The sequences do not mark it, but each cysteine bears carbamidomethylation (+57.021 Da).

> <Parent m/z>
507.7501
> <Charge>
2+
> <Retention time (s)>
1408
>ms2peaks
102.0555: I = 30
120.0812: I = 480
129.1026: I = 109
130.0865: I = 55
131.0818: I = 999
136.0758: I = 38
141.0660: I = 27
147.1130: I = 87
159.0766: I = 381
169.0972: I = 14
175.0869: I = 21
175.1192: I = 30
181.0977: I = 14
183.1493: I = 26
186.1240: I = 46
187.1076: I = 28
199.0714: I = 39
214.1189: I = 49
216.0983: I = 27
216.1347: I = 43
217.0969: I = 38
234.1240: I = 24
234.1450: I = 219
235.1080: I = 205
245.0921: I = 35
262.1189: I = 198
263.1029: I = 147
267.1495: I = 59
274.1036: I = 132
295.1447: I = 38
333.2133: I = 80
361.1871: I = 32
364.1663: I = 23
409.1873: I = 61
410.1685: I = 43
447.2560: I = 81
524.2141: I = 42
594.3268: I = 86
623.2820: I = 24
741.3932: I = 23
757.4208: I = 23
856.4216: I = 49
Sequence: SADFFNVSK 99%
Modified residues: none
Calculated mass: 1013.4818 Da
Error: +3.8 ppm
Matched intensity: 91%
Bond coverage: 7 of 8
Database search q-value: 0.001
Peak identities: 147.1130 = y1; 234.1450 = y2; 333.2133 = y3; 447.2560 = y4; 594.3268 = y5; 741.3932 = y6; 856.4216 = y7; 159.0766 = b2; 274.1036 = b3; 129.1026 = y1-H2O; 130.0865 = y1-NH3; 216.1347 = y2-H2O; 141.0660 = b2-H2O; 131.0818 = a2; 169.0972 = internal-VS-H2O; 186.1240 = internal-NV-CO; 187.1076 = internal-VS; 214.1189 = internal-NV; 234.1240 = internal-FN-CO; 235.1080 = internal-DF-CO; 262.1189 = internal-FN; 263.1029 = internal-DF; 267.1495 = internal-FF-CO; 295.1447 = internal-FF; 361.1871 = internal-FNV; 409.1873 = internal-FFN; 410.1685 = internal-DFF; 524.2141 = internal-DFFN; 120.0812 = imm(F)

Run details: Protease for the digest: trypsin. For these measurements the instrument was Q Exactive.